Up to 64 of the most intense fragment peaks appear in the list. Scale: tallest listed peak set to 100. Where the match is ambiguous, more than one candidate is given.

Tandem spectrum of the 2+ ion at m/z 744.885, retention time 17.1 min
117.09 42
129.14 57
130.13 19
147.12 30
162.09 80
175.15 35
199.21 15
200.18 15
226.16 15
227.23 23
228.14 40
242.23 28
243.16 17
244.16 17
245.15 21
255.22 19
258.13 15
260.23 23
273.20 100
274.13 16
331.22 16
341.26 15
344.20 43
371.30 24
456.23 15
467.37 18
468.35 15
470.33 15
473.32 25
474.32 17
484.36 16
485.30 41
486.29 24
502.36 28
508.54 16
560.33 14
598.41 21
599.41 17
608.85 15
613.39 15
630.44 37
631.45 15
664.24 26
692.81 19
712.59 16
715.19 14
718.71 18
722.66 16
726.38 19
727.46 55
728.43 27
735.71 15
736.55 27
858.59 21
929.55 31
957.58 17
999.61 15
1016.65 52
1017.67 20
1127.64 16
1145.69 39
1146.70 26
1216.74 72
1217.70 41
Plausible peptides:
1. (cam)-SQAESADLKNQIK 75%
Precursor neutral mass: 1487.755 Da
Peaks accounted for: y1+ (147.12) | y2+ (260.23) | y4+ (502.36) | y5+ (630.44) | y7+ (858.59) | y8+ (929.55) | y9+ (1016.65) | y10+ (1145.69) | y11+ (1216.74) | y11++ (608.85) | b2+ (273.20) | b3+ (344.20) | b4+ (473.32) | b5+ (560.33) | y1-H2O+ (129.14) | y2-H2O+ (242.23) | y3-NH3+ (371.30) | y4-H2O+ (484.36) | y9-NH3+ (999.61) | y10-H2O+ (1127.64) | b2-H2O+ (255.22) | b4-NH3+ (456.23) | a1+ (117.09) | a2+ (245.15) | y4-NH3+ or b9-H2O++ (485.30) | y5-NH3+ or b6-H2O+ (613.39) | y5+ M+1 (631.45) | y9+ M+1 (1017.67) | y10+ M+1 (1146.70) | y11+ M+1 (1217.70)

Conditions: The sample was sourced from Exaiptasia diaphana. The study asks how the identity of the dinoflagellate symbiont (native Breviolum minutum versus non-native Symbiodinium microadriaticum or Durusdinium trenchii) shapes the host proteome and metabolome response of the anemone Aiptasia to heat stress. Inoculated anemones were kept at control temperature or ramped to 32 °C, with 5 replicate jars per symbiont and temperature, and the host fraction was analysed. The sample: material: host tissue fraction (symbionts removed). Proteolytic enzyme: trypsin. Setup: Orbitrap Fusion Lumos, HCD. Fragments were measured at unit resolution, so match them within 0.5 m/z.